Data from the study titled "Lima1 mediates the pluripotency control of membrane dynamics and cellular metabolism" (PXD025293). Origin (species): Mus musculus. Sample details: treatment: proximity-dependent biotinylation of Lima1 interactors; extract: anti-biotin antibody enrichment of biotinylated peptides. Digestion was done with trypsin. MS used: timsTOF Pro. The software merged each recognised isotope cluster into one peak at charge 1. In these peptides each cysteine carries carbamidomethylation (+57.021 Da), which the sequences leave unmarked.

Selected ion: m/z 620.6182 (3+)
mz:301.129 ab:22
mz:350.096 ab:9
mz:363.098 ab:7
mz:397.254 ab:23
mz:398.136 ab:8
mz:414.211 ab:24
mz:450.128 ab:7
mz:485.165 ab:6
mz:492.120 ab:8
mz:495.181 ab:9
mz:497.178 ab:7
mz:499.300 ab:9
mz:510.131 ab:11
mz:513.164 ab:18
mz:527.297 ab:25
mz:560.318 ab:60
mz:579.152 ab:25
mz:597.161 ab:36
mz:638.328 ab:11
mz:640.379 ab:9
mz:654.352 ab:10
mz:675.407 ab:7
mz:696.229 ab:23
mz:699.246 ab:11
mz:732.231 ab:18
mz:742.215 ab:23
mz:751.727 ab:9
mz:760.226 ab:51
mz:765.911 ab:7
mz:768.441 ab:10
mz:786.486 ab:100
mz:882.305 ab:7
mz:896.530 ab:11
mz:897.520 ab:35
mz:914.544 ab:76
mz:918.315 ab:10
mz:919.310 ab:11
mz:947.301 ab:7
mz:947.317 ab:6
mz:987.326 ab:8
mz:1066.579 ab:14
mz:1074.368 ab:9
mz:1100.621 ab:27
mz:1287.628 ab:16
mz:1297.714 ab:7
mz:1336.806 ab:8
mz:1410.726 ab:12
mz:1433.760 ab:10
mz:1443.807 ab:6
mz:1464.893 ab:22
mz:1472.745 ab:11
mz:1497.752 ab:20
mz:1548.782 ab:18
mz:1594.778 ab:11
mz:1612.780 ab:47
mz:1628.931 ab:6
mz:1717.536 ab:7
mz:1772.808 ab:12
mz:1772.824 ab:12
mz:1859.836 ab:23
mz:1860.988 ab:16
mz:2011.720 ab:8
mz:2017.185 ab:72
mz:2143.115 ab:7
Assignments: 397.25 -> y3 +HIK; 560.32 -> y4 +Y; 786.49 -> y6 +IL; 914.54 -> y7 +Q; 1100.62 -> y8 +W; 1410.73 -> y10 +M[+15.9949]Y; 1497.75 -> y11 +S; 1612.78 -> y12 +D; 1772.81 -> y13 +C; 363.10 -> b3 +SCD; 450.13 -> b4 +S; 597.16 -> b5 +M[+15.9949]; 760.23 -> b6 +Y; 1074.37 -> b8 +WQ; 897.52 -> y7-NH3; 1433.76 -> y11-CH4SO; 1548.78 -> y12-CH4SO; 1594.78 -> y12-H2O; 579.15 -> b5-H2O; 696.23 -> b6-CH4SO; 742.22 -> b6-H2O; 882.31 -> b7-CH4SO; 732.23 -> a6; 1859.84 -> parent; 301.13 -> int(YH); 398.14 -> int(SM[+15.9949]Y); 414.21 -> int(LYH); 510.13 -> int(CDSM[+15.9949]); 513.16 -> int(DSM[+15.9949]Y); 527.30 -> int(ILYH)
Best candidate: SCDSM[+15.9949]YWQILYHIK
Confidence: 99%
Mods: oxidation on M5 | Elemental formula: C84H122N20O24S2 | Calculated mass: 1858.8382 Da | Precursor mass error: -2.9 ppm | Share of listed intensity explained: 67% | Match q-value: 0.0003